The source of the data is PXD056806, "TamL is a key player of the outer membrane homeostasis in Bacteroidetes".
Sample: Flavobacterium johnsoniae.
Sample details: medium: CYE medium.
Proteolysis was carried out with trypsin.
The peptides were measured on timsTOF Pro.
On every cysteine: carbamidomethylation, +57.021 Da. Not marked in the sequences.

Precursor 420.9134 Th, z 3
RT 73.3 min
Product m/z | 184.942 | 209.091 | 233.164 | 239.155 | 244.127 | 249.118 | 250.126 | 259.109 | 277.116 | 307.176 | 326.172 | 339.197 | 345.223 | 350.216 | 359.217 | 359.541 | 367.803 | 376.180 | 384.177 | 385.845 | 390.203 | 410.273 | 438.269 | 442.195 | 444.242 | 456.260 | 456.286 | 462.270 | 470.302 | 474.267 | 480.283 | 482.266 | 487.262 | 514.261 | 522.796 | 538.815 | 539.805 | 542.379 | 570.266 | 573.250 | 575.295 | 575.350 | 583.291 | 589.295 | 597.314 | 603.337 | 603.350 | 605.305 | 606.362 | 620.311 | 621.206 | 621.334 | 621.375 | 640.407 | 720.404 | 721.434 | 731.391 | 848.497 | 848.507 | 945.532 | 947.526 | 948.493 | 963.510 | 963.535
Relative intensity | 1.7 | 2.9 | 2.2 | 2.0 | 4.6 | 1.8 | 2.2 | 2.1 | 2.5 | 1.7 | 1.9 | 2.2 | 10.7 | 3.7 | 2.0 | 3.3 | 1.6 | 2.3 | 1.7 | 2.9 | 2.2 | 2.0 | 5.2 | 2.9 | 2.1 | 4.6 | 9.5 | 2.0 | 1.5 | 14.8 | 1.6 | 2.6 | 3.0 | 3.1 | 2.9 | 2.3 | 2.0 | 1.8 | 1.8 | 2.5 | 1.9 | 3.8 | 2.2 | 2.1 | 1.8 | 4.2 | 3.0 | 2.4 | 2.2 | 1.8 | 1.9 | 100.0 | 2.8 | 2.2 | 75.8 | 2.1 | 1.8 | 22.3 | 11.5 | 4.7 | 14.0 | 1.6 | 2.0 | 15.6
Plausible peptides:
1. ALLDKVFELGR (almost certain)
Mods: none | Monoisotopic mass: 1259.7238 Da | Share of listed intensity explained: 65% | Backbone bonds with an ion: 7 of 10 | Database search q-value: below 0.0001 | Protein: GTP cyclohydrolase (SAMN05444388_105167, A0A1M5NY42) | Order not shown by the fragments: A1-L2, L9-R11
Marked peaks: y5 (621.334), y6 (720.404), y7 (848.497), y8 (963.535), y4 (474.267), y3 (345.223), internal DK (244.127), y4-H2O (456.260), y9^3 (359.541), y8^2 (482.266), internal FE (277.116), y9^2 (538.815), internal FEL (390.203), b6 (640.407), internal FE-H2O (259.109)